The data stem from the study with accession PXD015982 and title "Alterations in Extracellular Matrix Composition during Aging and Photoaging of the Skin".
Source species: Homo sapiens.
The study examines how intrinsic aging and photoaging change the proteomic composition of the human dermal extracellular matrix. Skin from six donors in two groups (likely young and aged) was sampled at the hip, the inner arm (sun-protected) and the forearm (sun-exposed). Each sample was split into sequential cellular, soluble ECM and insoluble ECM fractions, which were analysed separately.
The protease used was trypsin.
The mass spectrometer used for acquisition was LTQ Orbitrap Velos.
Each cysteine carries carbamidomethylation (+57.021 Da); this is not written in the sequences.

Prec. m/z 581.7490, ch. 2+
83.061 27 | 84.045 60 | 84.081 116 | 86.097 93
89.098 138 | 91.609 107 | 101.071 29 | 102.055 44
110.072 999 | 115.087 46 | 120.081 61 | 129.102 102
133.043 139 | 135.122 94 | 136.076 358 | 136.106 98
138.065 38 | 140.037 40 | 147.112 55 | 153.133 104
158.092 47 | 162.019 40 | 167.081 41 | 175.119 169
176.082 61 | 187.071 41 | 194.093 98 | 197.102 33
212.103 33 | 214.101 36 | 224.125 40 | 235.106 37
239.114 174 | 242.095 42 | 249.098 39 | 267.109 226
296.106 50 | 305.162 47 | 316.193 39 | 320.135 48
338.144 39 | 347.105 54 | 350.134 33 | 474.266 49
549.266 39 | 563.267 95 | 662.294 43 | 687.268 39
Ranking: {"HEAYGECYK[Label:13C(6)]": "99%"}
Modifications: a heavy SILAC label on K9 | Formula: C44[13C]6H69N13O17S | Explained intensity: 59% | Cleavages seen: 6 of 8 | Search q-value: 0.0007 | Species: Homo sapiens | Residues whose order the peaks leave open: H1-E2, G5-E6
What each peak is:
83.061 27 unassigned | 84.045 60 imm(E-H2O) | 84.081 116 unassigned | 86.097 93 unassigned
89.098 138 unassigned | 91.609 107 unassigned | 101.071 29 unassigned | 102.055 44 imm(E)
110.072 999 imm(H) | 115.087 46 unassigned | 120.081 61 unassigned | 129.102 102 unassigned
133.043 139 imm(C(cam)) | 135.122 94 y1-H2O | 136.076 358 imm(Y) | 136.106 98 y1-NH3
138.065 38 unassigned | 140.037 40 unassigned | 147.112 55 unassigned | 153.133 104 y1
158.092 47 unassigned | 162.019 40 unassigned | 167.081 41 unassigned | 175.119 169 unassigned
176.082 61 unassigned | 187.071 41 int(GE) | 194.093 98 unassigned | 197.102 33 unassigned
212.103 33 unassigned | 214.101 36 unassigned | 224.125 40 unassigned | 235.106 37 int(AY)
239.114 174 a2 | 242.095 42 unassigned | 249.098 39 b2-H2O | 267.109 226 b2
296.106 50 unassigned | 305.162 47 unassigned | 316.193 39 y2 | 320.135 48 b3-H2O
338.144 39 b3 | 347.105 54 unassigned | 350.134 33 int(YGE) | 474.266 49 unassigned
549.266 39 unassigned | 563.267 95 unassigned | 662.294 43 y5 | 687.268 39 b6